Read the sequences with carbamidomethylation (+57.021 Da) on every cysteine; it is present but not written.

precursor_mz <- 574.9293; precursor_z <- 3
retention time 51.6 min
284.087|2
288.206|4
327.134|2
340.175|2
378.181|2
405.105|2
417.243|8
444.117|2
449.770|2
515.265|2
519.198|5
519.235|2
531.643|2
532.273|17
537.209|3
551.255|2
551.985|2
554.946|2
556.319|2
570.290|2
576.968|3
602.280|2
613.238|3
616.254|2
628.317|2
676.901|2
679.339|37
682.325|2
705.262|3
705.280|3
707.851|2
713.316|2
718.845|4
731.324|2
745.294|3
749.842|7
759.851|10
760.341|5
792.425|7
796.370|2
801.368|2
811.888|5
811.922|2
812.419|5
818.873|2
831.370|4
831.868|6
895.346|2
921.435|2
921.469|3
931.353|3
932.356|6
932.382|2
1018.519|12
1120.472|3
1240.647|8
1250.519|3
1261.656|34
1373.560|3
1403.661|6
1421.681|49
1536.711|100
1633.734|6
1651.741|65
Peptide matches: {"ADDCSRPEIFDELR": "confident"}
Molecular formula: C71H111N21O27S
Theoretical neutral mass: 1721.7679 Da
Error: -1.1 ppm
Share of listed intensity explained: 77%
Bonds covered: 11 of 13
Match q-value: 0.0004
Observed mass: 1721.766 Da
Stretches of unproven order: S5-R6, L13-R14
Labelled peaks:
y2 288.206
y3 417.243
y4 532.273
y5 679.339
y5²⁺ 340.175
y6 792.425
y7 921.469
y8 1018.519
y10 1261.656
y11 1421.681
y12 1536.711
y13 1651.741
y13³⁺ 551.255
b6 705.262
b8 931.353
y11-H2O 1403.661
y12-H2O²⁺ 759.851
y12-NH3²⁺ 760.341
y13-H2O 1633.734
b3-H2O 284.087
b4-H2O 444.117
int(DCSR) 519.198
int(PEIFD) 602.280
int(PEIFDE) 731.324

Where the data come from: The sample material stems from Adineta vaga. Digestion enzyme: trypsin. Spectrometer: timsTOF Pro.